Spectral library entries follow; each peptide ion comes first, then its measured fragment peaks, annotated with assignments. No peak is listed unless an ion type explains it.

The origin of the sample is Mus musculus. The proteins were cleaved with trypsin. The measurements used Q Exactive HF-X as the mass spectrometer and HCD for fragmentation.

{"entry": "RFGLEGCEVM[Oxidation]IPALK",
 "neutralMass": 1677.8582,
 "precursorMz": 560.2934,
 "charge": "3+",
 "mz": [1138.511, 991.460, 892.394, 864.409, 787.467, 763.349, 735.360, 688.408, 660.347, 624.408, 603.324, 575.329, 541.371, 474.285, 446.288, 428.287, 361.199, 282.181, 260.199, 169.097, 147.113, 130.086, 129.103, 120.081],
 "intensity": [7, 10, 55, 22, 12, 18, 13, 41, 36, 13, 35, 8, 30, 32, 12, 100, 14, 20, 21, 14, 21, 14, 44, 21],
 "assignment": ["b10", "b9", "b8", "a8", "y7", "b7", "a7", "y6", "b6", "y6-CH4SO", "b5", "a5", "y5", "b4", "a4", "y4", "b3", "int IPA", "y2", "int PA", "y1", "y1-NH3", "y1-H2O", "imm F"]}
Probability: 99%